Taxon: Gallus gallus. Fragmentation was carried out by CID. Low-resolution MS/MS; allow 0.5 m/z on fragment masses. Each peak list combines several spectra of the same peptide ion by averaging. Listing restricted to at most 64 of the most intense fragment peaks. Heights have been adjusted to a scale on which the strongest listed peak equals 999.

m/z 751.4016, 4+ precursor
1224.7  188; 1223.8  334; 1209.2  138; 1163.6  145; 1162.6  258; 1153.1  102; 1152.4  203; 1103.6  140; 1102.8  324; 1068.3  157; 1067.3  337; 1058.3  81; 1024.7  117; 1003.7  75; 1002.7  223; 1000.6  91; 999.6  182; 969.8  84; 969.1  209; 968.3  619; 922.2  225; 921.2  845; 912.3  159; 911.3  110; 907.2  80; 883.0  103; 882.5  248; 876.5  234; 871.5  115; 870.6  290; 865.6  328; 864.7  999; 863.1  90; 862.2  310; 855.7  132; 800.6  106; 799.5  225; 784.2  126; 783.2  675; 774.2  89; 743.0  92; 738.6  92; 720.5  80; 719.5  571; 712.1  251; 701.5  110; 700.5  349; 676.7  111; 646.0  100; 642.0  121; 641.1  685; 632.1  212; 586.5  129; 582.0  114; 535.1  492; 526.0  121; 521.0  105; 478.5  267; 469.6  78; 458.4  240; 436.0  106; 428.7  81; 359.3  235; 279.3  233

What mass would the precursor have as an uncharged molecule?
Neutral mass: 3001.577 Da; formula: (m/z − 1.00728) × 4.

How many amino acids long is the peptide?
Residue count: 26.

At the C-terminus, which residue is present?
R, arginine.

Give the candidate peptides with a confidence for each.
* ERRDWLVIPDAAAAYIYEAVNKVSPR: 0.99

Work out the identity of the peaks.
279.3: b4++ | 359.3: y3+ | 428.7: b6++ | 436.0: y8++ | 458.4: y4+ | 478.5: b7++ | 535.1: b8++ | 582.0: y10++ | 586.5: y5+ | 641.1: b10++ | 646.0: y18+++ | 676.7: b11++ | 700.5: y6+ | 701.5: y6+ isotope | 712.1: b12++ or b18+++ | 738.6: b13-H2O++ | 774.2: b14-H2O++ | 783.2: b14++ | 799.5: y7+ | 800.6: y7+ isotope | 855.7: b15-H2O++ | 862.2: y16++ | 864.7: b15++ | 870.6: y8+ | 871.5: y8+ isotope | 912.3: b16-H2O++ | 921.2: b16++ | 968.3: y18++ | 999.6: y9+ | 1000.6: y9+ isotope | 1002.7: b17++ | 1024.7: y19++ | 1058.3: b18-H2O++ | 1067.3: b18++ | 1102.8: b19++ | 1152.4: b20++ | 1162.6: y10+ | 1163.6: y10+ isotope | 1209.2: b21++ | 1223.8: y22++